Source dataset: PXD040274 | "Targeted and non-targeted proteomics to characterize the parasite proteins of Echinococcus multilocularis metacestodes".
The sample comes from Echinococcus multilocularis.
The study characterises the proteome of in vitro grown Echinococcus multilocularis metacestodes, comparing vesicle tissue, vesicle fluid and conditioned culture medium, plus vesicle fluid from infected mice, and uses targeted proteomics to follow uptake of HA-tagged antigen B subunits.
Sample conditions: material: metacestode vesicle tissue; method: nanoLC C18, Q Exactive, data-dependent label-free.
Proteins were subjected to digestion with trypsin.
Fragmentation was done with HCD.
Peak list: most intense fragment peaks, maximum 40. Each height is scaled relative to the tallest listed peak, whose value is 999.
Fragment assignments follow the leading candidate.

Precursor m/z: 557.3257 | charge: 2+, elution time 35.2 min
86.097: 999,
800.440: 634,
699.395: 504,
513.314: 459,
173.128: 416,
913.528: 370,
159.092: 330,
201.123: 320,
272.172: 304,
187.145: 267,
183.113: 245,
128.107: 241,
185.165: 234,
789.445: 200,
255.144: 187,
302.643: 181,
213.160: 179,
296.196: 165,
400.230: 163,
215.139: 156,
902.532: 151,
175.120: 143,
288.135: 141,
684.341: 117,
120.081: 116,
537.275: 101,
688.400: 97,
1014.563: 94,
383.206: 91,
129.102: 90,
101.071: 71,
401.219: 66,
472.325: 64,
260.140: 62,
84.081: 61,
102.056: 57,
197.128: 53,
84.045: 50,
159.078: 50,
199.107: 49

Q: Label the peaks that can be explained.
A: 84.045: Imm-Q-NH3; 86.097: Imm-L/I; 101.071: Imm-Q; 159.092: Imm-W; 173.128: a2; 175.120: y1; 183.113: b2-H2O; 187.145: int(TL-CO); 197.128: int(TL-H2O); 201.123: b2; 215.139: int(TL); 255.144: y2-NH3; 260.140: int(TW-CO); 272.172: y2; 288.135: int(TW); 296.196: b3-H2O; 383.206: y3-NH3; 400.230: y3; 401.219: int(LTW); 513.314: y4; 699.395: y5; 800.440: y6; 913.528: y7; 1014.563: y8

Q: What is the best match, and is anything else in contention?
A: VTLTWLQPR (99%)

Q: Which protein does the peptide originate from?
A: 26S proteasome non-ATPase regulatory subunit 13 (EmuJ_001148200, A0A068YGJ1), residues 263 to 271.